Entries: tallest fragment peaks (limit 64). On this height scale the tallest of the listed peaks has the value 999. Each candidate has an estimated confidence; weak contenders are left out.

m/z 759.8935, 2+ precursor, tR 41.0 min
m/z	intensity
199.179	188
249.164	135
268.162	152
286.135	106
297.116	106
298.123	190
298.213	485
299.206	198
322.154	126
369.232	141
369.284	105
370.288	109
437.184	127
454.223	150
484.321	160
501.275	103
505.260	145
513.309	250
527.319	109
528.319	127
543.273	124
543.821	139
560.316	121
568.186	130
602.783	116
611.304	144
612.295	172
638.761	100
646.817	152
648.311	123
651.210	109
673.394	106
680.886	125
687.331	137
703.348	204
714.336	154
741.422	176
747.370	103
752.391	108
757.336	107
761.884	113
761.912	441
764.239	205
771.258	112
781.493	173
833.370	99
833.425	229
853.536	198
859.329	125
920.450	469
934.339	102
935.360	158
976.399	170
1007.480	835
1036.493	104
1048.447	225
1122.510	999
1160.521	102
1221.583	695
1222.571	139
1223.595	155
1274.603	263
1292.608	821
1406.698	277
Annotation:
199.179  a2
298.213  b3
527.319  y5-H2O
602.783  y11-NH3++
611.304  y11++
646.817  y12++
673.394  y6
703.348  y13++
833.425  y7
920.450  y8
1007.480  y9
1122.510  y10
1160.521  b11
1221.583  y11
1274.603  y12-H2O
1292.608  y12
Sequence: ILAVDSSC[Carbamidomethyl]QADLVK
Certainty: confident, 99%
PTMs: carbamidomethylation on C8 | Chemical formula: C64H111N17O23S | Bonds covered: 9 of 13 | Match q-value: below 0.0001 | Taxon: Homo sapiens

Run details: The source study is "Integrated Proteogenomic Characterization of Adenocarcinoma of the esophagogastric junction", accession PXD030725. Sample from Homo sapiens. The digest was prepared with trypsin. Instrument used: autoflex.